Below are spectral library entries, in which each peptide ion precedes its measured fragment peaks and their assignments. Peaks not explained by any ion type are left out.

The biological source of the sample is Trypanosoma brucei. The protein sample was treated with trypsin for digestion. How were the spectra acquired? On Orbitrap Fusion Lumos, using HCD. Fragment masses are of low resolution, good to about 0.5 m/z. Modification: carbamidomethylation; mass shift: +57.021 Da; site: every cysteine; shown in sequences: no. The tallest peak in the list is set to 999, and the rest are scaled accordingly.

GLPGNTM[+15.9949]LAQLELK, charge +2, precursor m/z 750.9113
129.13	590	y1-H2O
143.20	511	a2
147.16	751	y1
260.26	767	y2
371.28	365	y3-H2O
502.40	400	y4
630.40	437	y5
665.89	999	y12++
701.47	663	y6
814.57	420	y7
Confidence: 98%

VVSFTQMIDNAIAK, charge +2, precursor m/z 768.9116
147.19	127	y1
171.22	999	a2
199.17	560	b2
218.19	265	y2
268.24	284	b3-H2O
286.20	227	b3
331.29	153	y3
402.36	130	y4
516.35	290	y5 or b5-H2O
631.40	364	y6
632.35	81	y6 13C
744.51	380	y7
745.48	115	y7 13C
875.56	494	y8
876.55	181	y8 13C
986.61	180	y9-NH3
1003.60	206	y9
1104.67	349	y10
1105.65	166	y10 13C
1251.75	91	y11
1338.79	291	y12
1339.83	191	y12 13C
Confidence: 99%

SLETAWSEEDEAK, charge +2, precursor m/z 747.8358
129.08	287	y1-H2O
147.07	166	y1
159.06	281	immonium W
173.11	999	a2
201.13	545	b2
218.22	177	y2
330.16	156	b3
413.30	135	b4-H2O
462.24	183	y4
484.23	181	b5-H2O
573.21	144	y5-H2O
591.28	231	y5
720.42	182	y6
807.37	626	y7
808.35	164	y7 13C
993.47	542	y8
994.49	232	y8 13C
1064.52	236	y9
1065.56	141	y9 13C
1165.58	268	y10
1294.65	193	y11
Confidence: 99%